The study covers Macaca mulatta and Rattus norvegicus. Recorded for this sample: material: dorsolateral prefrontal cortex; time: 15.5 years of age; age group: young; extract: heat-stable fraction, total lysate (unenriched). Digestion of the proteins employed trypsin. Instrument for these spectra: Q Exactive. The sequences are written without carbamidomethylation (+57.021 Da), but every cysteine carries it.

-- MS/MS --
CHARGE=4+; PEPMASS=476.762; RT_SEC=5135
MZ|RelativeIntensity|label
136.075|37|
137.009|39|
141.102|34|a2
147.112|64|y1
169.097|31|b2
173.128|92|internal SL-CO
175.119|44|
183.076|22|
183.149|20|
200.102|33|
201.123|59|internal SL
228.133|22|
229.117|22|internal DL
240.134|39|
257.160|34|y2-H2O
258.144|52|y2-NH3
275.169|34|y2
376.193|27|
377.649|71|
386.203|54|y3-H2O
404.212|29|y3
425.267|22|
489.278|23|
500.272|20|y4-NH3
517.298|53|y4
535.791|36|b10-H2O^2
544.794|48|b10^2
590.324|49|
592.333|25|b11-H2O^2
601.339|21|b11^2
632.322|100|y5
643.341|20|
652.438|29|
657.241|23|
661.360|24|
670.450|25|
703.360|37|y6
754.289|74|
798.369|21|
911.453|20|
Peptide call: APLQKPHQTSLADLEQK 99%
Molecular formula: C83H138N24O27
Calculated monoisotopic mass: 1903.0163 Da
Intensity explained: 55%
Backbone bonds with an ion: 8 of 16
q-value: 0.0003
Stretches of unproven order: A1-P2, L3-S10